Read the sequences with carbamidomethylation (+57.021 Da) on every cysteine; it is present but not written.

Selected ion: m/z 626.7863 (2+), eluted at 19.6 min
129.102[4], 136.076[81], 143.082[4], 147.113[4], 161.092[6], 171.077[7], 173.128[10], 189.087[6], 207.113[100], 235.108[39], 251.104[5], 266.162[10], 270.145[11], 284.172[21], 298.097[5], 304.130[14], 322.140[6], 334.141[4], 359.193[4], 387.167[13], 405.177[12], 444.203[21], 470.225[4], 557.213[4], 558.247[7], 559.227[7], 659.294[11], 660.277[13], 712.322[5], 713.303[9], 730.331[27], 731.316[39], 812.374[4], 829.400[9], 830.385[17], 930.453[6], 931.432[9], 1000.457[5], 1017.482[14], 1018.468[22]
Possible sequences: {"AYSTVATN[Deamidated]CHK": "near certain, 99%"}
Modifications: deamidation on N8
Theoretical neutral mass: 1251.5554 Da
Mass error: +2.1 ppm
Matched intensity: 78%
Bonds covered: 9 of 10
From protein: Titin (TTN, Q8WZ42)
Protein positions: 22924-22934
Organism: Homo sapiens
Stretches of unproven order: A1-Y2
Ions assigned:
129.102[4] "y1-H2O", 136.076[81] "immonium Y", 143.082[4] "none", 147.113[4] "y1", 161.092[6] "ST-CO internal", 171.077[7] "ST-H2O internal", 173.128[10] "none", 189.087[6] "ST internal", 207.113[100] "a2", 235.108[39] "b2", 251.104[5] "YS internal", 266.162[10] "y2-H2O", 270.145[11] "none", 284.172[21] "y2", 298.097[5] "CH internal", 304.130[14] "b3-H2O", 322.140[6] "b3", 334.141[4] "none", 359.193[4] "STVA internal", 387.167[13] "none", 405.177[12] "b4-H2O", 444.203[21] "y3", 470.225[4] "none", 557.213[4] "none", 558.247[7] "none", 559.227[7] "y4", 659.294[11] "none", 660.277[13] "y5", 712.322[5] "none", 713.303[9] "y6-H2O", 730.331[27] "none", 731.316[39] "y6", 812.374[4] "y7-H2O", 829.400[9] "none", 830.385[17] "y7", 930.453[6] "none", 931.432[9] "y8", 1000.457[5] "y9-H2O", 1017.482[14] "none", 1018.468[22] "y9"

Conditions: Origin (species): Homo sapiens. Sample details: clinical group: histologically normal; time: adult; material: heart; extract: basic reversed-phase peptide fractionation; method: basic reversed-phase fractionation, LTQ Orbitrap Elite; fraction: 11. Protein digestion was performed with trypsin. Fragment ions were generated by HCD.